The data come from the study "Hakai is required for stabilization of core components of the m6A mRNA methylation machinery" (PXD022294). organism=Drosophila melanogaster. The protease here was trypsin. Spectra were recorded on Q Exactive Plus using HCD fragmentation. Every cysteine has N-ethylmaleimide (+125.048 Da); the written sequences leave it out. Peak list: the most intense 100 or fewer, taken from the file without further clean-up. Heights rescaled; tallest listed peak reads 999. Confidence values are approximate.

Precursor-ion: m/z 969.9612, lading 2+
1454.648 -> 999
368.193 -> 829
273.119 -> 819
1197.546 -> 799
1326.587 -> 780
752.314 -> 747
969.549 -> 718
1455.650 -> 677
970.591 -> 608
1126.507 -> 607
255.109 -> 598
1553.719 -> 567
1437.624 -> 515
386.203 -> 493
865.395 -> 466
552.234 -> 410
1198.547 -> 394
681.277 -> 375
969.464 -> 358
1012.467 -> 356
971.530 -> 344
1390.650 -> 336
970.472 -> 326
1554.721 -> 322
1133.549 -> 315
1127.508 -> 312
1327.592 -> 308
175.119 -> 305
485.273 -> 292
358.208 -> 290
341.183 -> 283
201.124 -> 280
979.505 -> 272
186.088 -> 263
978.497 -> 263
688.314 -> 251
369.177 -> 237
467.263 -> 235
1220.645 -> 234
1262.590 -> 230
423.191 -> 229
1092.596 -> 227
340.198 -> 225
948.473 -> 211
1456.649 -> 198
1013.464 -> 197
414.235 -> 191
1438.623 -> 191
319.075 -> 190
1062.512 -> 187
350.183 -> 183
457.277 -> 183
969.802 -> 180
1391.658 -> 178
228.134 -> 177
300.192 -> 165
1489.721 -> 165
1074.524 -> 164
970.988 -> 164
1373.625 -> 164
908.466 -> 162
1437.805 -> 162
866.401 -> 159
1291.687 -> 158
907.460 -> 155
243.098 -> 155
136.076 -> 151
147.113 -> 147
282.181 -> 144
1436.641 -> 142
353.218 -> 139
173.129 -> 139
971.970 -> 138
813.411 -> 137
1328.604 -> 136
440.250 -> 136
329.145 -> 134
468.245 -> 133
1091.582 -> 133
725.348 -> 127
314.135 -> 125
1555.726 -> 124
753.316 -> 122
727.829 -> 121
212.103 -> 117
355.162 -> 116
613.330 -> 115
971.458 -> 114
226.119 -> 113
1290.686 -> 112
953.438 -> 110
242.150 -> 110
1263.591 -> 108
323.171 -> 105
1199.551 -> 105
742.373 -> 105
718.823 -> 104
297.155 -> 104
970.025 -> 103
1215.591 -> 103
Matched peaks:
| m/z | ion |
|---|---|
| 1454.65 | y12 |
| 368.19 | b4-18 |
| 273.12 | b3 |
| 1197.55 | y10 |
| 1326.59 | y11 |
| 752.31 | y6 |
| 1455.65 | y12 M+1 |
| 1126.51 | y9 |
| 255.11 | b3-18 |
| 1553.72 | y13 |
| 1437.62 | y12-17 |
| 386.20 | b4 |
| 865.40 | y7 |
| 552.23 | y4 |
| 1198.55 | y10 M+1 |
| 681.28 | y5 |
| 1012.47 | y8 |
| 1390.65 | y12-64 |
| 1554.72 | y13 M+1 |
| 1133.55 | y10-64 |
| 1127.51 | y9 M+1 |
| 1327.59 | y11 M+1 |
| 485.27 | b5 |
| 358.21 | a4 |
| 201.12 | int SL |
| 186.09 | b2 |
| 688.31 | y6-64 |
| 369.18 | b4-17 |
| 467.26 | b5-18 |
| 1262.59 | y11-64 |
| 423.19 | y3 |
| 948.47 | y8-64 |
| 1456.65 | y12 M+2 |
| 1013.46 | y8 M+1 |
| 414.24 | int NSLV |
| 1438.62 | y12-17 M+1 |
| 1062.51 | y9-64 |
| 457.28 | a5 |
| 1391.66 | y12-64 M+1 |
| 228.13 | int VQ |
| 300.19 | int SLV |
| 1489.72 | y13-64 |
| 1074.52 | b10 |
| 866.40 | y7 M+1 |
| 147.11 | y1 |
| 282.18 | int SLV-18 |
| 1436.64 | y12-18 |
| 173.13 | int SL-28 |
| 813.41 | b8 |
| 1328.60 | y11 M+2 |
| 329.15 | int QEA |
| 468.25 | b5-17 |
| 725.35 | b7-17 |
| 1555.73 | y13 M+2 |
| 753.32 | y6 M+1 |
| 727.83 | y12^2 |
| 613.33 | b6 |
| 1263.59 | y11-64 M+1 |
| 1199.55 | y10 M+2 |
| 742.37 | b7 |
| 718.82 | y12-18^2 |
Likeliest peptide: ANSLVQEANFLAEEM[+15.9949]EK (confidence 99%)
Mods: oxidation on M15; Formula: C82H131N21O31S; Theoretical neutral mass: 1937.9041 Da; Intensity explained: 71%; Bond coverage: 14 of 16; Order not fixed by the main ion series: A1-N2, M15-E16